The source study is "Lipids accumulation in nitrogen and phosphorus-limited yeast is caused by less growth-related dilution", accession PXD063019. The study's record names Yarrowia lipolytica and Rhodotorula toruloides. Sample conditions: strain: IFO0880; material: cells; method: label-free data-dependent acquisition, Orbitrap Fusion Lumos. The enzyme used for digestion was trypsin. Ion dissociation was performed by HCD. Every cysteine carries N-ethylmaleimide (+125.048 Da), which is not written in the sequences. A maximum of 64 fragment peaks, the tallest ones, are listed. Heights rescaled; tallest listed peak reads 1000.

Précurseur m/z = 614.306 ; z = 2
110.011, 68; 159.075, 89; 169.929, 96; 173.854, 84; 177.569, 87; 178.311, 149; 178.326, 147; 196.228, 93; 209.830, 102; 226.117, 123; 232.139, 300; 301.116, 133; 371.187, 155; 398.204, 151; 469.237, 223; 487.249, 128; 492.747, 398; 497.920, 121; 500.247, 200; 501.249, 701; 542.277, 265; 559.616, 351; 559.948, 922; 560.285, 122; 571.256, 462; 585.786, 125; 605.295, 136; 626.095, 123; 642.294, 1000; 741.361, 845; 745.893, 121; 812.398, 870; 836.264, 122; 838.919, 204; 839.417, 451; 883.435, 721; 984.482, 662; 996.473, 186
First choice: GSVTAAVASHDGR (prob. 99%)
Mods: none
Calculated monoisotopic mass: 1226.6004 Da
Share of listed intensity explained: 60%
Measured neutral mass: 1226.597 Da
Assigned peaks: 232.139 [y2] | 571.256 [y5] | 642.294 [y6] | 741.361 [y7] | 371.187 [y7^2] | 812.398 [y8] | 883.435 [y9] | 984.482 [y10] | 492.747 [y10^2] | 542.277 [y11^2] | 487.249 [b6] | 996.473 [b11] | 226.117 [b3-H2O] | 398.204 [b5-H2O] | 469.237 [b6-H2O] | 605.295 [prec-H2O^2] | 159.075 [internal-AS]